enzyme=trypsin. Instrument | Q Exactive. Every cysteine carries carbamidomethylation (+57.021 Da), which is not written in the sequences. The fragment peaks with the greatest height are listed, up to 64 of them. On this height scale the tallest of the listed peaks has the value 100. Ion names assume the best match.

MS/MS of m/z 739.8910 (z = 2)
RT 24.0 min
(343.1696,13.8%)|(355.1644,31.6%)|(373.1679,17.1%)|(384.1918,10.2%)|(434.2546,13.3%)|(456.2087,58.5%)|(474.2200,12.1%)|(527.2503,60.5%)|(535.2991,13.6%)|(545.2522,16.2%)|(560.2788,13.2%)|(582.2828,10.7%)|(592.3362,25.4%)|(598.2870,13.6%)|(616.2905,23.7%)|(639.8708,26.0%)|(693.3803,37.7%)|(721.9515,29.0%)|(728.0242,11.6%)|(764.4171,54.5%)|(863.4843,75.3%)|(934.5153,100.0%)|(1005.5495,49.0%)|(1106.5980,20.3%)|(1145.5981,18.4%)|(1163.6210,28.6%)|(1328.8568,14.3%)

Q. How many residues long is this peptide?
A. 16 residues long.

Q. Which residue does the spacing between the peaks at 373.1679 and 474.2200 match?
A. Gap 101.0521: threonine (T), residue mass 101.0477.

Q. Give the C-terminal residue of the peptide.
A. Lysine, symbol K.

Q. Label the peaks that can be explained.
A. 355.16 b4-H2O, 373.17 b4, 434.25 y4, 456.21 b5-H2O, 474.22 b5, 527.25 b6-H2O, 535.30 y5, 545.25 b6, 592.34 y6, 598.29 b7-H2O, 616.29 b7, 693.38 y7, 764.42 y8, 863.48 y9, 934.52 y10, 1005.55 y11, 1106.60 y12, 1145.60 y13-H2O, 1163.62 y13

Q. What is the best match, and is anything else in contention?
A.
#1 (ac)-ATTGTAAVATGTSTVK - 0.99

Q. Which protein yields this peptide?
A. Uncharacterized protein At4g28440 (At4g28440, O49453), residues 2 to 17.

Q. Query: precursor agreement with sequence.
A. m/z calculated: 739.8885. Resulting error: +3.4 ppm.

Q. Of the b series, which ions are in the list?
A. b4, b5, b6 and b7.

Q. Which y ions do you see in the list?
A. y4, y5, y6, y7, y8, y9, y10, y11, y12 and y13.